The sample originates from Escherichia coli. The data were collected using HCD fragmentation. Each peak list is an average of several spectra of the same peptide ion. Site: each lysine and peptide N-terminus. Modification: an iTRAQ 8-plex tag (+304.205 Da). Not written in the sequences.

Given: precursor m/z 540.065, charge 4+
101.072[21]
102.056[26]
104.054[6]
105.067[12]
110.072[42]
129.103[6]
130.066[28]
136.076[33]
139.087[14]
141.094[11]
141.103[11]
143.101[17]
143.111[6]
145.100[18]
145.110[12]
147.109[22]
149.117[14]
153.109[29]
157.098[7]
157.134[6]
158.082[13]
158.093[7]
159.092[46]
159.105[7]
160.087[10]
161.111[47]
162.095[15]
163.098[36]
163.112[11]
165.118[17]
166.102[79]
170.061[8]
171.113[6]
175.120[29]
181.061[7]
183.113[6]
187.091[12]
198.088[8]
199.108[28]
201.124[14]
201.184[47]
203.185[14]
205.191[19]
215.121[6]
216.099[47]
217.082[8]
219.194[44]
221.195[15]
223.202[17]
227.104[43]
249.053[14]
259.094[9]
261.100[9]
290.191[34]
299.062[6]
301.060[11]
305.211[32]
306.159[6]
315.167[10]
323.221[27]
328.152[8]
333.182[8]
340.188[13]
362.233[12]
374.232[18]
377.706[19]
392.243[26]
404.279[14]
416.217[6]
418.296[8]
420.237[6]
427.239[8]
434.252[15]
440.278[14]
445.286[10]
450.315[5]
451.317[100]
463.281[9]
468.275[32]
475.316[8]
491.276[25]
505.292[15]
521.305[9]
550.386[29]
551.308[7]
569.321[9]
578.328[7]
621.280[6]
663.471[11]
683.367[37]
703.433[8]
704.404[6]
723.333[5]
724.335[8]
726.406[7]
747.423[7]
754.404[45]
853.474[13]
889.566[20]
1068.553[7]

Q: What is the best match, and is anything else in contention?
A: YTNAVSQVTPELVK
ID confidence: near certain

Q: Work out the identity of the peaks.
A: 451.317 (y1); 754.404 (b4); 683.367 (b3); 136.076 (imm. Y); 305.211 (tag ion); 468.275 (b1); 550.386 (y2); 102.056 (imm. E); 101.072 (imm. Q); 889.566 (y5); 440.278 (a1); 340.188 (internal PEL); 853.474 (b5); 663.471 (y3); 445.286 (y5²⁺); 315.167 (internal VSQ); 569.321 (b2); 328.152 (internal TPE); 1068.553 (b7); 726.406 (a4); 551.308 (b2-H2O); 416.217 (internal SQVT)